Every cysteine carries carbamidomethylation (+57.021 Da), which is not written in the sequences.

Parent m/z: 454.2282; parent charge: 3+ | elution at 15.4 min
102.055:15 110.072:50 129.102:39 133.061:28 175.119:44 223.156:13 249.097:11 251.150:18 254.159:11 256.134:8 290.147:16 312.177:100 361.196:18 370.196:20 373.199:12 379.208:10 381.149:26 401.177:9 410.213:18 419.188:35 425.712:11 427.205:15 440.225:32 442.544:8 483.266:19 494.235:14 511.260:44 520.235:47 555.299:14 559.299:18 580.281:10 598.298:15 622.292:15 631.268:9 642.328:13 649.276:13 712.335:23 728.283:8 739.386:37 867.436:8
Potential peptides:
- DQHLQPSKDHR | confident, 99%
Mods: none; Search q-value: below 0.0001
Ions assigned:
| m/z | ion |
|---|---|
| 312.177 | y2 |
| 110.072 | imm. H |
| 175.119 | y1 |
| 739.386 | y6 |
| 381.149 | b3 |
| 370.196 | y6^2 |
| 361.196 | y6-18^2 |
| 251.150 | internal HL |
| 559.299 | y9^2 |
| 622.292 | b5 |
| 427.205 | y3 |
| 494.235 | b4 |
| 555.299 | y4 |
| 223.156 | internal HL-28 |
| 642.328 | y5 |
| 373.199 | y9^3 |
| 425.712 | y7-17^2 |
| 379.208 | internal QHL |
| 867.436 | y7 |
Looks chimeric with: RPEGASNETERD/3 at m/z 454.21, with b2 254.159, y2 290.147, y3 419.188, b4 440.225, b5 511.260, y4 520.235, b6 598.298, y5 649.276, b7 712.335

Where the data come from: Sample from Mus musculus. Recorded for this sample: genotype: wild type; material: intestine; extract: integral membrane fraction (carbonate-extracted); time: adult. Proteins were digested with trypsin.